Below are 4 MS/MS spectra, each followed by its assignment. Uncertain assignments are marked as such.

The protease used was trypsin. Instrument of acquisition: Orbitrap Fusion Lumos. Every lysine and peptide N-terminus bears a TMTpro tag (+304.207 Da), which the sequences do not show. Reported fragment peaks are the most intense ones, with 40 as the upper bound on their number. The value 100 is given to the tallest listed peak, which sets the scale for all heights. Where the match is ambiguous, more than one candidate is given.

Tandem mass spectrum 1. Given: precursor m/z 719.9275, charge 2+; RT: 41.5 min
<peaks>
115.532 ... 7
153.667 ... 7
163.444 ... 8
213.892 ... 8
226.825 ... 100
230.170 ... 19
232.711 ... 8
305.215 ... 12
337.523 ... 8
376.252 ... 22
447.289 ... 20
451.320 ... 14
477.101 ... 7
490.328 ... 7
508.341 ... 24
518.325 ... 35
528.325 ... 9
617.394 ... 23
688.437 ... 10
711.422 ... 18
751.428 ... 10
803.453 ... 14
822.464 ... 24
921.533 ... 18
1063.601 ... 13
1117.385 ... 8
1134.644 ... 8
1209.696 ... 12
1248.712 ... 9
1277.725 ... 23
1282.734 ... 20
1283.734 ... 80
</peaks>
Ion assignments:
tag ion	305.215
b1	376.252
b2	447.289
y1	451.320
a3	490.328
y2	508.341
b3	518.325
b4	617.394
b5	688.437
precursor-17^2	711.422
y4	751.428
b6	803.453
y5	822.464
y6	921.533
y8	1063.601
First choice: AAAVAN(deam)QGK (0.85) / AAAVANQ(deam)GK (0.10)
Precursor mass error: -2.2 ppm; Share of listed intensity explained: 44%

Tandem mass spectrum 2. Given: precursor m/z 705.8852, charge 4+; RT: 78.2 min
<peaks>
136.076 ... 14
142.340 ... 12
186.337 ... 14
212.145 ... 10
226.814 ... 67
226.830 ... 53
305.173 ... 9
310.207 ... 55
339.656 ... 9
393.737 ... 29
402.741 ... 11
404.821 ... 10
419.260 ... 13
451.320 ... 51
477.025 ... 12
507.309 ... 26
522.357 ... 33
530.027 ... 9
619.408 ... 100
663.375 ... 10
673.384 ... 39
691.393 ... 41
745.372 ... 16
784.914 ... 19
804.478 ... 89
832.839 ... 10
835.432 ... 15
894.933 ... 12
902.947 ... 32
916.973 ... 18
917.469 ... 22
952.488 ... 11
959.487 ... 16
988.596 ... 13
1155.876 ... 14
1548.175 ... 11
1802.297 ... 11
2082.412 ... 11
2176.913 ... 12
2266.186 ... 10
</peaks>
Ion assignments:
Y immonium	136.076
y3^2	310.207
y1	451.320
b2	507.309
y2	522.357
y3	619.408
y10^2	663.375
b4-18	673.384
b4	691.393
y12^2	784.914
b5	804.478
y13^2	835.432
y14^2	916.973
y14^2 M+1	917.469
y15^2	952.488
b7	988.596
First choice: TTPSIIAYTQDGETLVGQPAK and a sodium ion in place of a proton (+21.982 Da), position not fixed by the fragments (0.90)

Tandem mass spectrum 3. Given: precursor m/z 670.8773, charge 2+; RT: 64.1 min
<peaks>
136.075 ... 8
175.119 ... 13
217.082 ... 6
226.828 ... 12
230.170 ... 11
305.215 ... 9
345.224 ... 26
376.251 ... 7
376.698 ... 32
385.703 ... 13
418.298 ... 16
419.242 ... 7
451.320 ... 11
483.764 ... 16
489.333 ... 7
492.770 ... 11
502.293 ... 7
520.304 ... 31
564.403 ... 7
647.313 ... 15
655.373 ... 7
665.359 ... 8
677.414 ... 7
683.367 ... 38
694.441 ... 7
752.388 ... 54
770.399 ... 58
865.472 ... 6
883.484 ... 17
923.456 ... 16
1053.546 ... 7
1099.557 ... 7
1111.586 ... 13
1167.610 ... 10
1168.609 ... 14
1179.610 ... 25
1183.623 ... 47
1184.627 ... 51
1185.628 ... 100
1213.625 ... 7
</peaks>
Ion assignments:
y1	175.119
tag ion	305.215
y3	345.224
b1	418.298
b2	489.333
y5-17	647.313
b4	677.414
y8	923.456
b7	1053.546
First choice: LASTW(kyn)EGIR (0.40)

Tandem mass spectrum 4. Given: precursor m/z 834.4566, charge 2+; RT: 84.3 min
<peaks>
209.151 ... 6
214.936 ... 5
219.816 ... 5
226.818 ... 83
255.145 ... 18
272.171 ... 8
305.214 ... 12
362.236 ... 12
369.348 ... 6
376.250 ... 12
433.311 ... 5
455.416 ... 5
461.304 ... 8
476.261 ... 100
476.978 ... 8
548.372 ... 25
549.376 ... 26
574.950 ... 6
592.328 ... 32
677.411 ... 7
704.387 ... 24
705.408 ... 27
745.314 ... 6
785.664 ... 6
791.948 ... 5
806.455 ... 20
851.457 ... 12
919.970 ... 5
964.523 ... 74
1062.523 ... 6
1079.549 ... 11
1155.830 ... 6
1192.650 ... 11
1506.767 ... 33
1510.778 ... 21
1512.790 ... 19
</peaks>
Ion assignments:
y2-17	255.145
y2	272.171
tag ion	305.214
b1	362.236
a2	433.311
b2	461.304
y4	476.261
b4	704.387
b5	851.457
y9-17	1062.523
y9	1079.549
b8	1192.650
First choice: GVQN(deam)FILDGFPR (0.99)
Precursor mass error: -1.0 ppm; Share of listed intensity explained: 34%